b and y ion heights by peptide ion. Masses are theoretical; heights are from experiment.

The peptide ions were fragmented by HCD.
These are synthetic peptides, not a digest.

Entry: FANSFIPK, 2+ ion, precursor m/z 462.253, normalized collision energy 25
147.113[8] (y(1))
219.113[54] (b(2))
244.166[97] (y(2))
333.156[8] (b(3))
353.200[1] (y(6)++)
357.250[11] (y(3))
388.719[1] (y(7)++)
420.188[5] (b(4))
504.318[7] (y(4))
567.256[4] (b(5))
591.350[18] (y(5))
680.340[4] (b(6))
705.393[100] (y(6))
776.430[51] (y(7))

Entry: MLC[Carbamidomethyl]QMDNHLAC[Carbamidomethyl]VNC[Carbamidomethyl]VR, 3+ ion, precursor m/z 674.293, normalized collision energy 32
175.119[20] (y(1))
245.132[30] (b(2))
274.187[5] (y(2))
404.184[2] (y(6)++)
405.162[14] (b(3))
434.218[9] (y(3))
515.699[2] (b(8)++)
533.221[3] (b(4))
548.261[32] (y(4))
564.774[12] (y(9)++)
572.241[1] (b(9)++)
621.795[14] (y(10)++)
647.329[18] (y(5))
679.309[10] (y(11)++)
737.309[2] (b(12)++)
744.829[28] (y(12)++)
794.330[1] (b(13)++)
807.360[46] (y(6))
808.858[14] (y(13)++)
878.397[100] (y(7))
888.873[67] (y(14)++)
893.331[2] (b(7))
945.416[16] (y(15)++)
991.481[43] (y(8))
1128.540[13] (y(9))
1242.583[8] (y(10))
1357.610[8] (y(11))
1488.650[4] (y(12))

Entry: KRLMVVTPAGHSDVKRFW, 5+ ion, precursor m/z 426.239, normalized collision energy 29
205.097[28] (y(1))
314.702[9] (b(5)++)
318.684[7] (y(4)++)
358.854[5] (y(8)+++)
364.236[15] (b(6)++)
368.219[100] (y(5)++)
377.861[3] (y(9)+++)
414.760[20] (b(7)++)
426.576[3] (b(12)+++)
433.891[60] (y(11)+++)
464.919[4] (b(13)+++)
467.574[14] (y(12)+++)
469.248[7] (y(7)++)
508.267[17] (y(3))
529.328[5] (b(4))
537.778[16] (y(8)++)
566.288[39] (y(9)++)
601.807[42] (y(10)++)
628.396[20] (b(5))
636.362[24] (y(4))
650.333[64] (y(11)++)
700.857[17] (y(12)++)
727.465[9] (b(6))
735.430[7] (y(5))
850.457[7] (y(6))
937.489[13] (y(7))